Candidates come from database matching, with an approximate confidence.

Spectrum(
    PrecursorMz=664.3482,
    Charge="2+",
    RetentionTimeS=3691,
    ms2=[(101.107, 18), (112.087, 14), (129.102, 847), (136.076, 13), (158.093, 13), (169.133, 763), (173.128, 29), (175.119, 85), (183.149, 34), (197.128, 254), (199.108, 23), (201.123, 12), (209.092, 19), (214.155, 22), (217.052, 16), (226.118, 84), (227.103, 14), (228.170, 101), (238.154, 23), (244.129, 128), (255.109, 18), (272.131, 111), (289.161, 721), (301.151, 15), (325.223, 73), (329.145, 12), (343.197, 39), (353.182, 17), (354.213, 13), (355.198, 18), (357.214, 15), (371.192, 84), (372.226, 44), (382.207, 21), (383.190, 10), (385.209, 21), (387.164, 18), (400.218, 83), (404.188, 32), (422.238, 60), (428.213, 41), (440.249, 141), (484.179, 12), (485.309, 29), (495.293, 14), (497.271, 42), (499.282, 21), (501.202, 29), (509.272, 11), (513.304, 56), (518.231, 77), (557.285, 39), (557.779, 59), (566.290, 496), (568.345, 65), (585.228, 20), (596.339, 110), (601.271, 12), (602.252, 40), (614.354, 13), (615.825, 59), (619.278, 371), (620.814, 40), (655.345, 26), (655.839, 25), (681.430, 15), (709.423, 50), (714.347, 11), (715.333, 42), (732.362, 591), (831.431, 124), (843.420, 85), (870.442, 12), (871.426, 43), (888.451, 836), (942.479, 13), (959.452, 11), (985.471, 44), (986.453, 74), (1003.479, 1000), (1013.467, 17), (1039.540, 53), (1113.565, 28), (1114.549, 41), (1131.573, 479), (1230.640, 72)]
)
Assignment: PVKDGVITNDNR, high, 99%
Modified residues: none | Elemental formula: C55H94N18O20 | Theoretical neutral mass: 1326.6892 Da | Error: -5.5 ppm | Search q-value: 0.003 | Taxon: Streptococcus mutans | Precursor neutral mass: 1326.682 Da | Specificity: one end was not made by the enzyme
Peaks accounted for: 101.107 (immonium K), 112.087 (immonium R-NH3), 158.093 (y1-NH3), 169.133 (a2), 175.119 (y1), 197.128 (b2), 228.170 (VK internal), 244.129 (KD internal), 289.161 (y2), 301.151 (KDG internal), 325.223 (b3), 343.197 (VKD internal), 385.209 (DGVI internal), 387.164 (y3-NH3), 400.218 (VKDG internal), 404.188 (y3), 422.238 (b4-H2O), 440.249 (b4), 497.271 (b5), 501.202 (y4-NH3), 518.231 (y4), 557.285 (y10-H2O++), 557.779 (y10-NH3++), 566.290 (y10++), 568.345 (a6), 596.339 (b6), 601.271 (y5-H2O), 602.252 (y5-NH3), 615.825 (y11++), 619.278 (y5), 655.345 (prec-H2O++), 655.839 (prec-NH3++), 681.430 (a7), 709.423 (b7), 714.347 (y6-H2O), 715.333 (y6-NH3), 732.362 (y6), 831.431 (y7), 870.442 (y8-H2O), 871.426 (y8-NH3), 888.451 (y8), 985.471 (y9-H2O), 986.453 (y9-NH3), 1003.479 (y9), 1039.540 (b10), 1113.565 (y10-H2O), 1114.549 (y10-NH3), 1131.573 (y10), 1230.640 (y11)

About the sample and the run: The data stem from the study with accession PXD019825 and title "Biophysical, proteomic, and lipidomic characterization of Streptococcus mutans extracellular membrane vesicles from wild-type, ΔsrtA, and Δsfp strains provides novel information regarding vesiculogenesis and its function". organism=Streptococcus mutans serotype C. Conditions of this sample: material: cytoplasmic membrane; medium: Terleckyj defined medium; genotype: srtA deletion. The proteins underwent trypsin digestion. Analysis was carried out on Q Exactive HF.